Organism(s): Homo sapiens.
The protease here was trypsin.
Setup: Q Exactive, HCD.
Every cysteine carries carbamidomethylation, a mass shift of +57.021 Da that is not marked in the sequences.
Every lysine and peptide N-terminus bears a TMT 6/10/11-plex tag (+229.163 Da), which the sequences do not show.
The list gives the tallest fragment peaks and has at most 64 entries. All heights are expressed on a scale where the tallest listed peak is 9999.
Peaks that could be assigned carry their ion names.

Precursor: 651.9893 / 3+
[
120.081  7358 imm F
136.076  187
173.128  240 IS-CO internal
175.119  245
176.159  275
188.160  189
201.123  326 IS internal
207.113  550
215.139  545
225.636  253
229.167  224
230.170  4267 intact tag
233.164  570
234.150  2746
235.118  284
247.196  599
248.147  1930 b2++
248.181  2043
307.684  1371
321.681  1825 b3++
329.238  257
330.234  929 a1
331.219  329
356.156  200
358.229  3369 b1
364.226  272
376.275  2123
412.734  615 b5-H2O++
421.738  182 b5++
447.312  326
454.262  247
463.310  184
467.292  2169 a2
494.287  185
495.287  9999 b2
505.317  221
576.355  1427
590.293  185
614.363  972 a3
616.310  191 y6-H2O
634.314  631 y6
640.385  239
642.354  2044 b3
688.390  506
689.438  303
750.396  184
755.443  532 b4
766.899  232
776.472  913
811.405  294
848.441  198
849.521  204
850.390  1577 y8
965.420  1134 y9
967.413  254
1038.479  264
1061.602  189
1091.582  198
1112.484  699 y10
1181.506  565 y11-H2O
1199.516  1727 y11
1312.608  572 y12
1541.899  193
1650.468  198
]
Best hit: QHFISFDTDRSGTVD
Confidence in the match: very high, 99%
Other possibilities: nothing close
PTMs: only the fixed ones; Chemical formula: C82[13C]4H129N22[15N]O29; Calculated monoisotopic mass: 1952.9431 Da; Backbone bonds with an ion: 8 of 14; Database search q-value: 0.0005; Protein match: Sorcin (SRI, P30626); Residues: 107-121; Specificity: one end was not made by the enzyme